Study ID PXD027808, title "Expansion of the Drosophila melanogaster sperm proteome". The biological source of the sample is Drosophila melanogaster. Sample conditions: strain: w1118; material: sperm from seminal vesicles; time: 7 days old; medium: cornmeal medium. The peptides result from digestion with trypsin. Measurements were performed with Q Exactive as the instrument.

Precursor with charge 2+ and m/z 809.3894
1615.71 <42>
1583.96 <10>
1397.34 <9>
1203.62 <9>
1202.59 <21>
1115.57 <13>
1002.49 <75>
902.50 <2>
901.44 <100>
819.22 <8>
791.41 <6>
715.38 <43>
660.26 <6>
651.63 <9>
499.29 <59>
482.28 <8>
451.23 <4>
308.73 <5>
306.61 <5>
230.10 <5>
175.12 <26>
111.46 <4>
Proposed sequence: VDNSSLTGESEPQVR (confidence 0.99)
Modified residues: none; Elemental formula: C65H108N20O28; Monoisotopic mass: 1616.7642 Da; Precursor error: +0.0 ppm; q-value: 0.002; Species: Drosophila melanogaster; Measured neutral mass: 1616.764 Da; Order not shown by the fragments: V1-S4, G8-E9, S10-E11, P12-V14
Peak identities:
ion	m/z
y1	175.12
y8²⁺	451.23
y4-NH3	482.28
y4	499.29
y6	715.38
y8	901.44
y9	1002.49
y10	1115.57
y11	1202.59